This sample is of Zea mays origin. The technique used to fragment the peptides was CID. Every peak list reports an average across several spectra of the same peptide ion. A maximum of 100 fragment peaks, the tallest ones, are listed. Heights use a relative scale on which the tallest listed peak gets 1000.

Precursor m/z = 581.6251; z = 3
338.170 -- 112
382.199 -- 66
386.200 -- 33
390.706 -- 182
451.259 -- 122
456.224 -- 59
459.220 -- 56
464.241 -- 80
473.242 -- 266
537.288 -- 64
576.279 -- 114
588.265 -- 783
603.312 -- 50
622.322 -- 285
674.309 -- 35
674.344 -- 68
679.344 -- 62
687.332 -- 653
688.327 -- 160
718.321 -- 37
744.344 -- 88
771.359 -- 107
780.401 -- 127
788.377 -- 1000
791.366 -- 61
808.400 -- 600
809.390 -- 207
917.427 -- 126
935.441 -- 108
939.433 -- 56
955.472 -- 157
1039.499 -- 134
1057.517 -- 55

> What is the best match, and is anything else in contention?
VTHLGNWFTVDSNPR
ID confidence: 99%
Other possibilities: none

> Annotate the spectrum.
[(473.242, "y4"), (588.265, "y5"), (687.332, "y6"), (788.377, "y7"), (935.441, "y8"), (451.259, "b4"), (622.322, "b6"), (808.400, "b7"), (955.472, "b8"), (771.359, "y7-17"), (917.427, "y8-18"), (459.220, "y8-18^2+"), (791.366, "b7-17"), (1039.499, "b9-17"), (780.401, "a7"), (688.327, "y6 iso1"), (809.390, "b7 iso1")]

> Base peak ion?
The annotation at m/z 788.377 is y7, which stands for the last 7 residues (TVDSNPR), charge 1+.

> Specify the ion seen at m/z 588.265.
m/z 588.265 is identified as y5, representing the last 5 residues (DSNPR), charge 1+.